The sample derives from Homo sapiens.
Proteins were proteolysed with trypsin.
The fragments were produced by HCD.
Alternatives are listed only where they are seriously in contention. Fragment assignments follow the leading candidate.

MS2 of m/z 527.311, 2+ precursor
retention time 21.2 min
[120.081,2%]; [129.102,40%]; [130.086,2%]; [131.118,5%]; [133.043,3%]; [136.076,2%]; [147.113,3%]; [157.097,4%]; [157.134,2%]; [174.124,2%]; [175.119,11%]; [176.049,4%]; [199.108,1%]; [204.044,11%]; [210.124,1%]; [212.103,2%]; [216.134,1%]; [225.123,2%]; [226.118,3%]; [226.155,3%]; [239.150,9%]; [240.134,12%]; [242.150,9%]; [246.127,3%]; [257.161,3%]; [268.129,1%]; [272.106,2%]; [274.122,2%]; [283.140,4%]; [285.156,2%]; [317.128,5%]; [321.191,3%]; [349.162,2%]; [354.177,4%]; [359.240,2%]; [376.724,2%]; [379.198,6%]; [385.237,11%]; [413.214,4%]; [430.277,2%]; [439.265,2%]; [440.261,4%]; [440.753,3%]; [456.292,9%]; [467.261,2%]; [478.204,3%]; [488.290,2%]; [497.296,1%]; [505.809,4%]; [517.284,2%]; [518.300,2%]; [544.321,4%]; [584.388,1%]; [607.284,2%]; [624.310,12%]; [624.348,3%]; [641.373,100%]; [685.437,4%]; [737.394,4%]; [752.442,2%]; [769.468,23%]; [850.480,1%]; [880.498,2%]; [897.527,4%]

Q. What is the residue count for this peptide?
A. It contains 9 residues.

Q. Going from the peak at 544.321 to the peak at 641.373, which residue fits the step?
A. Measured gap 97.052 versus residue mass 97.053: a match to proline (P).

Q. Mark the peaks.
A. 129.102 (a1), 157.097 (b1), 175.119 (y1), 212.103 (internal PN), 226.155 (internal KP), 257.161 (a2), 268.129 (b2-NH3), 283.140 (internal PNA), 285.156 (b2), 321.191 (y6^2+), 354.177 (internal PNAA), 359.240 (y3), 376.724 (y7-NH3^2+), 385.237 (y7^2+), 430.277 (y4), 440.753 (y8-NH3^2+), 467.261 (internal PNAAI), 544.321 (y5), 624.348 (b5), 641.373 (y6), 752.442 (y7-NH3), 769.468 (y7), 880.498 (y8-NH3), 897.527 (y8)

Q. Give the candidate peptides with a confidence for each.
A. [+43.0058]-LQKPNAAIR
How sure: 99%

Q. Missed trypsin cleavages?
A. None.

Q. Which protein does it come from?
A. Putative protein FAM10A4 (ST13P4, Q8IZP2), residues 157 to 165 (not unique: other genes encoding it, 1).